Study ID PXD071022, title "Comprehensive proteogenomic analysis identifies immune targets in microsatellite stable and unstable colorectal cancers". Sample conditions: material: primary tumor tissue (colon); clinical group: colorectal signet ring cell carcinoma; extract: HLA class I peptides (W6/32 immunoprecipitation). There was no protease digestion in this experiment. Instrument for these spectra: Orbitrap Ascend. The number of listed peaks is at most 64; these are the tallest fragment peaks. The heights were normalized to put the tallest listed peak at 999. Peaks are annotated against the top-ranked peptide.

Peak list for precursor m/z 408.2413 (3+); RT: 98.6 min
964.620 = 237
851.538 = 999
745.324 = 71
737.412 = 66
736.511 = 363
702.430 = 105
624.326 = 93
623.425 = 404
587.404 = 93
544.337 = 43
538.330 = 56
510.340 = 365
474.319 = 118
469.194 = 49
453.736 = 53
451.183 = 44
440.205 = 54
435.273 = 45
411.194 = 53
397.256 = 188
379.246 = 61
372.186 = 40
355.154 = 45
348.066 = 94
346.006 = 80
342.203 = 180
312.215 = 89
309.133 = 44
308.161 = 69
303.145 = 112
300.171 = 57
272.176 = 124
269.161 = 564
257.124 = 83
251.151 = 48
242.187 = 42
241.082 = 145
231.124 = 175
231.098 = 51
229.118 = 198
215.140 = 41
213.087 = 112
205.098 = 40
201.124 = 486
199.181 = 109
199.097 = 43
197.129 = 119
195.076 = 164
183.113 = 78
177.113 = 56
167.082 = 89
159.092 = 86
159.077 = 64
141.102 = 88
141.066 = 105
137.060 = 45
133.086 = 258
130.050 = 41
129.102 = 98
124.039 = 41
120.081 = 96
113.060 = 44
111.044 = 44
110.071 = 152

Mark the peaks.
110.07 imm H; 201.12 internal ID-CO; 229.12 internal ID; 231.10 a2+; 241.08 b2-H2O+; 242.19 internal IK; 251.15 y2-H2O+; 269.16 y2+; 312.22 y5++; 342.20 internal IDL; 379.25 y3-H2O+; 397.26 y3+; 469.19 b4-H2O+; 510.34 y4+; 538.33 y9-H2O++; 623.43 y5+; 736.51 y6+; 851.54 y7+; 964.62 y8+

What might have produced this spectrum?
EEIDLLIKHL
Estimated probability: 0.99
Also possible: none found